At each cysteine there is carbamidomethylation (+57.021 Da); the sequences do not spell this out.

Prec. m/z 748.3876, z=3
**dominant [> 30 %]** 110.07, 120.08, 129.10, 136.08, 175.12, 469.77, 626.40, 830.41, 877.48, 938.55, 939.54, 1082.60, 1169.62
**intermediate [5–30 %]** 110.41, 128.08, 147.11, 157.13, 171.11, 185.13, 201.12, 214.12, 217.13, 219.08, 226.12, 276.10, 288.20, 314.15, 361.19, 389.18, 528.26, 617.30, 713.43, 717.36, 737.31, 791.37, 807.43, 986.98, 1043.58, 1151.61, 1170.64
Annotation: 175.12 -> y_1 +R | 288.20 -> y_2 +I | 626.40 -> y_5 +PQL | 713.43 -> y_6 +S | 938.55 -> y_8 +PQ | 469.77 -> y_8 2+ | 1082.60 -> y_10 +GS | 1169.62 -> y_11 +S | 219.08 -> b_2 +M[Oxidation]A | 276.10 -> b_3 +G | 389.18 -> b_4 +I | 617.30 -> b_6 +LD | 830.41 -> b_8 +VN | 1151.61 -> y_11-H2O | 361.19 -> a_4 | 171.11 -> internal GI | 214.12 -> internal VN | 226.12 -> internal PQ | 120.08 -> F immonium
Match: M[Oxidation]AGILDVNPFSGSPQSPQLIR (very high, 99%)
Modifications: oxidation on M1; Elemental formula: C98H159N27O31S; Theoretical neutral mass: 2242.1416 Da; Backbone bonds with an ion: 12 of 20; Protein match: Nucleoporin NDC1 (Ndc1, Q8VCB1); Location: 458-478; Order taken from the database: M1-A2, L5-D6, V7-N8, P9-F10, G12-S13, P14-Q15, P17-L19

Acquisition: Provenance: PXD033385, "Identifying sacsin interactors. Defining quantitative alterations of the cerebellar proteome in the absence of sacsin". Species listed for the study: Homo sapiens and Mus musculus. The sample: strain: C57BL/6; material: cerebellum; genotype: Sacs knockout; extract: whole tissue lysate (8 M urea); method: Orbitrap Exploris 480. The proteins had been digested by trypsin. The peptide ions were fragmented by HCD.